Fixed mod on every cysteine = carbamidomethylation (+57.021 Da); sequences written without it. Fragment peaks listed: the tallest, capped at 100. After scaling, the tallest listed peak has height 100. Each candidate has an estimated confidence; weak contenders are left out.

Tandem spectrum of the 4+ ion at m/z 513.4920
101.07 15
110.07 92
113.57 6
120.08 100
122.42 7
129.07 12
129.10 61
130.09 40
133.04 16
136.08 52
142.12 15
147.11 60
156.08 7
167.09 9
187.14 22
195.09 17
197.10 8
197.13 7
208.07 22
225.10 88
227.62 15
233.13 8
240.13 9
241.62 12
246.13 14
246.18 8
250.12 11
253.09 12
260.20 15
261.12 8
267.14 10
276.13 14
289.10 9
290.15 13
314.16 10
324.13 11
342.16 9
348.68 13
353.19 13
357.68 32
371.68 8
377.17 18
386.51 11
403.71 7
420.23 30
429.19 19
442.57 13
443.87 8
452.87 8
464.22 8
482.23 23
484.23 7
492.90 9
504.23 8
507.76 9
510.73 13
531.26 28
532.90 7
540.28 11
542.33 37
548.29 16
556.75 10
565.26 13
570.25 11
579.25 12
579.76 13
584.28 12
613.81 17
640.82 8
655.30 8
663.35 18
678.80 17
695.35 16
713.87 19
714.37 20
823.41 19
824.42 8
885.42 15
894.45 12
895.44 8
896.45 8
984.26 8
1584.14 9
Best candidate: SHKEPYYDHAGAFQCLK
Estimated probability: 99%
Not ruled out: -
PTMs: only the fixed ones | Formula: C92H131N25O27S | Monoisotopic mass: 2049.9367 Da | Precursor mass error: +1.1 ppm | Cleavages seen: 13 of 16 | Order taken from the database: S1-H2, Y7-D8, F13-Q14
Ion assignments: 120.08 is Imm-F, 110.07 is Imm-H, 225.10 is b2+, 129.10 is y1-H2O+, 147.11 is y1+, 136.08 is Imm-Y, 130.09 is y1-NH3+, 420.23 is y3+, 531.26 is y4-NH3+, 482.23 is b4+, 429.19 is b11+++, 823.41 is y7+, 678.80 is b12++, 695.35 is y5+, 133.04 is Imm-C(cam), 101.07 is Imm-Q, 260.20 is y2+, 276.13 is int. FQ, 565.26 is y10-NH3++, 290.15 is b5++, 353.19 is b3+, 510.73 is b8++, 579.76 is b9++ iso1, 129.07 is int. AG, 579.25 is b9++, 241.62 is b4++, 253.09 is int. DH, 894.45 is y8+, 386.51 is b9+++, 570.25 is b9-H2O++, 324.13 is int. DHA, 289.10 is int. QC, 233.13 is int. PY-CO, 197.10 is a2+, 464.22 is b4-H2O+, 371.68 is b6++, 261.12 is int. PY, 655.30 is y11++, 452.87 is b12+++

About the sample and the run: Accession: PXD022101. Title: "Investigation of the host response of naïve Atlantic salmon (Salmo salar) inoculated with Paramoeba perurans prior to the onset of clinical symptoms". The sample was taken from Salmo salar. Conditions of this sample: material: blood serum. Peptides were produced with trypsin as the protease. Fragment spectra were generated by HCD and measured on Q Exactive.